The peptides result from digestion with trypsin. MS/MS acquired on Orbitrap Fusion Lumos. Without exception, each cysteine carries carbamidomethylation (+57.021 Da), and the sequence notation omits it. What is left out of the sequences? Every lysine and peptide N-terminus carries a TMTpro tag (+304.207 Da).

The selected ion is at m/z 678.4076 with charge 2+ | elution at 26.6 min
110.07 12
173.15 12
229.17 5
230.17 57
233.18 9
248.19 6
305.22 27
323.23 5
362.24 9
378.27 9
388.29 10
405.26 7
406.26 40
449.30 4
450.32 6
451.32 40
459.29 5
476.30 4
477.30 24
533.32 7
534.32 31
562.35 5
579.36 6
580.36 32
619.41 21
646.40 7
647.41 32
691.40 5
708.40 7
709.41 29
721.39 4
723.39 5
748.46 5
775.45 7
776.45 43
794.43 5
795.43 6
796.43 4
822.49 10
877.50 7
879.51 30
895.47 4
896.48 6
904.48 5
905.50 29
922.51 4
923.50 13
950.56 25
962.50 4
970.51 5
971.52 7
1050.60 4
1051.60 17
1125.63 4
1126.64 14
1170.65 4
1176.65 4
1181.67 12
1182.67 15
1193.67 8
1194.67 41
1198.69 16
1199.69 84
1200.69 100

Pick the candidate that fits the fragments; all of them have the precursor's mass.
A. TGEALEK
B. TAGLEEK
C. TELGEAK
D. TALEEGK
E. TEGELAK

Option B: TAGLEEK.

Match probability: 99%
Labelled peaks: 305.22: tag ion; 378.27: a1; 406.26: b1; 449.30: a2; 451.32: y1; 459.29: b2-H2O; 477.30: b2; 534.32: b3; 562.35: y2-H2O; 580.36: y2; 619.41: a4; 647.41: b4; 691.40: y3-H2O; 709.41: y3; 748.46: a5; 776.45: b5; 822.49: y4; 877.50: a6; 879.51: y5; 905.50: b6; 950.56: y6